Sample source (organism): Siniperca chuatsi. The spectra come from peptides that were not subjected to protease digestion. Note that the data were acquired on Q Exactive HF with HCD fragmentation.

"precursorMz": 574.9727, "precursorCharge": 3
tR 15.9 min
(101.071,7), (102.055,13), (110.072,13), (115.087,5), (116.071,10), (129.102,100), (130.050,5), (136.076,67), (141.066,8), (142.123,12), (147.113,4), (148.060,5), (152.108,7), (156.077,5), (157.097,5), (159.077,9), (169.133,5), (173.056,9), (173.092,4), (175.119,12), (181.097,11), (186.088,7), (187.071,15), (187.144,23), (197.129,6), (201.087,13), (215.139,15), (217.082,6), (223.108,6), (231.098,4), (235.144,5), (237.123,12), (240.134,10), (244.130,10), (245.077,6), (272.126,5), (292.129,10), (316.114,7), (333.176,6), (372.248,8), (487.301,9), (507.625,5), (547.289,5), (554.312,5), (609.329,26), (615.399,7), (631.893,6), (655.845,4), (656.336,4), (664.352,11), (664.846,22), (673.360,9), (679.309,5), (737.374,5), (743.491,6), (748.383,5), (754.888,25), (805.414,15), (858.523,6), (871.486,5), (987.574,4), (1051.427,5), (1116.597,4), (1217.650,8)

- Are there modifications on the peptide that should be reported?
  No modifications to list.

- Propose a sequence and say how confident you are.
  #1 LTYQTEEDKKNVVR: almost certain, 99%

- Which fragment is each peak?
  101.071 Q immonium, 102.055 E immonium, 136.076 Y immonium, 175.119 y1, 187.144 a2, 197.129 b2-H2O, 215.139 b2, 217.082 int(ED-CO), 231.098 int(TE), 244.130 int(DK), 245.077 int(ED), 292.129 int(YQ), 372.248 y6^2, 487.301 y4, 609.329 y10^2, 615.399 y5, 664.352 y11-H2O^2, 664.846 y11-NH3^2, 673.360 y11^2, 743.491 y6, 754.888 y12^2, 805.414 y13^2, 858.523 y7, 1116.597 y9, 1217.650 y10

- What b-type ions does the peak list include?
  b2.

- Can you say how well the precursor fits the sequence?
  Referenced to the computed m/z of 574.9722, the error is +0.8 ppm.

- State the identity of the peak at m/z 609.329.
  The peak at m/z 609.329 is y10^2: the last 10 residues (TEEDKKNVVR), charge 2+.